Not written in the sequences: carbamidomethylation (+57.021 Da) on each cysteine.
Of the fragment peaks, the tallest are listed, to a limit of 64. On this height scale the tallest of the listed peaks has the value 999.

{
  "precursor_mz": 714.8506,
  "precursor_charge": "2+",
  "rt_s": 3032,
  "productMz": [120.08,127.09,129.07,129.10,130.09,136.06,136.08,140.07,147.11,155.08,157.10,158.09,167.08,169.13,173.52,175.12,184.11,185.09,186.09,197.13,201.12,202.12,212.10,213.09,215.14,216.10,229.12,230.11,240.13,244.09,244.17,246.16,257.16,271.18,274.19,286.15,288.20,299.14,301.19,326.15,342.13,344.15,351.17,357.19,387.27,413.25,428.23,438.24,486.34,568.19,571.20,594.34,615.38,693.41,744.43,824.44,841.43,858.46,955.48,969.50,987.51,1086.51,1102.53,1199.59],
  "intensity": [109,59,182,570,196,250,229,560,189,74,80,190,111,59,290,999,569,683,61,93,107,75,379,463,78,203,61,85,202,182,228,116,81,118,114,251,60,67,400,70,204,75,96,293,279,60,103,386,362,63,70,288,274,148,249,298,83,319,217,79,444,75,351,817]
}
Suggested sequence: QTPDENEEVIVR, 99%
Error: -1.8 ppm; Bond coverage: 10 of 11; Protein: Insulin-like growth factor 2 mRNA-binding protein 2 (IGF2BP2, Q9Y6M1); Residues: 549-560; Organism: Homo sapiens; Observed mass: 1427.687 Da
Annotation: y1-NH3 (158.09), y1 (175.12), a2 (202.12), b2-H2O (212.10), b2-NH3 (213.09), b2 (230.11), y2-NH3 (257.16), y2 (274.19), int. PDE (342.13), y3 (387.27), y4 (486.34), y5 (615.38), y6 (744.43), y7-NH3 (841.43), y7 (858.46), y8-H2O (969.50), y8 (987.51), y9 (1102.53), y10 (1199.59)

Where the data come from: Species: Homo sapiens. Sample details: strain: primary fibroblasts; material: cell pellet; genotype: wild type; time: 0 days of labeling; growth state: confluent quiescent. Fragmentation by HCD.